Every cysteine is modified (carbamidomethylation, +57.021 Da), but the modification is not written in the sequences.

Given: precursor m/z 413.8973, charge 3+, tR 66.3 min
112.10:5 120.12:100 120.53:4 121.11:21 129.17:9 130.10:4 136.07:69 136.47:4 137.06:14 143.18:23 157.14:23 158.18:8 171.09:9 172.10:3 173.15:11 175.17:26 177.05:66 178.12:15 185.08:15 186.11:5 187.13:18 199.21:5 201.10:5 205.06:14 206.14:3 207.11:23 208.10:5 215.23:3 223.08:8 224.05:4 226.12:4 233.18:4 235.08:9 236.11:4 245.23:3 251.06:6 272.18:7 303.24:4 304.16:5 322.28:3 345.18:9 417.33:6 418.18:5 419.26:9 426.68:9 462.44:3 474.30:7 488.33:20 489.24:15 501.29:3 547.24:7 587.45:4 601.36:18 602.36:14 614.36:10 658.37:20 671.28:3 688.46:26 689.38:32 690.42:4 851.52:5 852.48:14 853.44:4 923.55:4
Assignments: 175.17 (y1), 303.24 (y2), 417.33 (y3), 488.33 (y4), 601.36 (y5), 688.46 (y6), 345.18 (y6^2), 851.52 (y7), 426.68 (y7^2), 205.06 (b2), 157.14 (y1-H2O), 187.13 (b2-H2O), 177.05 (a2), 120.12 (imm. F), 136.07 (imm. Y)
Proposed sequence: GFLAYSLANKR (prob. 99%)
Mods: none
Formula: C57H90N16O15
Calculated mass: 1238.6772 Da
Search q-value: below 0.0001
Protein match: Uncharacterized protein (AB1Y20_016539, A0AB34ICS9)
Organism: Prymnesium parvum
Order not shown by the fragments: G1-F2, L3-A4

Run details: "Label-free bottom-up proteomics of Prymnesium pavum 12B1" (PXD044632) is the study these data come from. Source organism: Prymnesium parvum. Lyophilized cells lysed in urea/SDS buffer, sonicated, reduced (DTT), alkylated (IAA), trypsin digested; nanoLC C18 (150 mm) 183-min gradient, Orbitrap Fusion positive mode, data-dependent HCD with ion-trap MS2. The proteins were cleaved with trypsin. Mass spectrometer Orbitrap Fusion, fragmentation HCD. Fragment tolerance: 0.5 m/z.